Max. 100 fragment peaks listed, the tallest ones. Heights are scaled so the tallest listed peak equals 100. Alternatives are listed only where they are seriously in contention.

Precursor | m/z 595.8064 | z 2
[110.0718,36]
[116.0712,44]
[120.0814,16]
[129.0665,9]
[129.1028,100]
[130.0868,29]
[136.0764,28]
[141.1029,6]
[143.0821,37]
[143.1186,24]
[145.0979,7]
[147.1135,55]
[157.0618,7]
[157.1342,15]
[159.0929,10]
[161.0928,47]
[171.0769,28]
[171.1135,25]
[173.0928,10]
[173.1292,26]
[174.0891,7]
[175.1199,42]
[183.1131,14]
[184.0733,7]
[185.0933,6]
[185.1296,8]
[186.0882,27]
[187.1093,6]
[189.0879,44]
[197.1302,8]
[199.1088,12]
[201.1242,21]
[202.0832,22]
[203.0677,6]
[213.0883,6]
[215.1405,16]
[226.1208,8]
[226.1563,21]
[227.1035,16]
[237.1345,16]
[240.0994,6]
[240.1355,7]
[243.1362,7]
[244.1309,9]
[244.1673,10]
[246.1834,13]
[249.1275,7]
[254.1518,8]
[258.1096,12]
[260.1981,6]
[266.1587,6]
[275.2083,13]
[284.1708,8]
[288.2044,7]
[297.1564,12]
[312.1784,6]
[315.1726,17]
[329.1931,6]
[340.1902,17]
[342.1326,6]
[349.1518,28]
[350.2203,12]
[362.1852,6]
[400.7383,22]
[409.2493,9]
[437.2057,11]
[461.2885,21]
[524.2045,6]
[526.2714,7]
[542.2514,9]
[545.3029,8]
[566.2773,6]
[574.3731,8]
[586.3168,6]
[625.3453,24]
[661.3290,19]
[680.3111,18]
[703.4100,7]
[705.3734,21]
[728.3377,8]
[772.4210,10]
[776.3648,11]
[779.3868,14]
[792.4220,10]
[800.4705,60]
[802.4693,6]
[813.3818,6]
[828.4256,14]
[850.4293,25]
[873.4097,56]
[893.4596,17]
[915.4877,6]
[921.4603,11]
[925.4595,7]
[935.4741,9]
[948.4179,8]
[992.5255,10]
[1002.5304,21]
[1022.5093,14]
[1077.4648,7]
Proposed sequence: STSDPEIWKK
ID confidence: firm
Modifications: none | Precursor error: +0.3 ppm | Backbone bonds with an ion: 7 of 9 | Residues the ladder does not order: S1-T2, S3-D4
What each peak is: 147.11 -> y1+ | 275.21 -> y2+ | 461.29 -> y3+ | 574.37 -> y4+ | 703.41 -> y5+ | 800.47 -> y6+ | 400.74 -> y6++ | 1002.53 -> y8+ | 189.09 -> b2+ | 129.10 -> y1-H2O+ | 130.09 -> y1-NH3+ | 171.08 -> b2-H2O+ | 258.11 -> b3-H2O+ | 161.09 -> a2+ | 340.19 -> internal PEI | 342.13 -> internal DPE | 526.27 -> internal PEIW | 159.09 -> immonium W

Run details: Protein cleavage by trypsin. Fragmentation type: HCD.